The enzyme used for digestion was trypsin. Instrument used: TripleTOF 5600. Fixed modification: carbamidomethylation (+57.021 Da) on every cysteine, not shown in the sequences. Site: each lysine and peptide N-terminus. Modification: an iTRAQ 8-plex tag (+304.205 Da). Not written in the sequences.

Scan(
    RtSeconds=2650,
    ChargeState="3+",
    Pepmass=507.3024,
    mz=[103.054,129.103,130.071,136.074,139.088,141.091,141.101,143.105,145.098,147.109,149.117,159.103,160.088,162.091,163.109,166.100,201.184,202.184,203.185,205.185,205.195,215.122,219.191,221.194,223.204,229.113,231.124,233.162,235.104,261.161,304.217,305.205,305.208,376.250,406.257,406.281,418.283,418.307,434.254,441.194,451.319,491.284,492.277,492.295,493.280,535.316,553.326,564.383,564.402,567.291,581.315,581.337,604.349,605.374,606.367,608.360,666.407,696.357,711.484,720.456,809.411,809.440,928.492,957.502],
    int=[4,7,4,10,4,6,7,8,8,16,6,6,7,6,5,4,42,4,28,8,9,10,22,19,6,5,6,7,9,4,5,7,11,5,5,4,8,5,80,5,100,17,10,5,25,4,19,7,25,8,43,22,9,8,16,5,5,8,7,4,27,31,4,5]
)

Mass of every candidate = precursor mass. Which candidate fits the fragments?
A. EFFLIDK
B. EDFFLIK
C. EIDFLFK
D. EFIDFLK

Option: D; peptide: EFIDFLK.

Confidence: 0.98
Assigned peaks:
mz,ion
406.257,a1
434.254,b1
451.319,y1
535.316,y6-17^2
553.326,a2
564.402,y2
581.315,b2
666.407,a3
711.484,y3
809.440,b4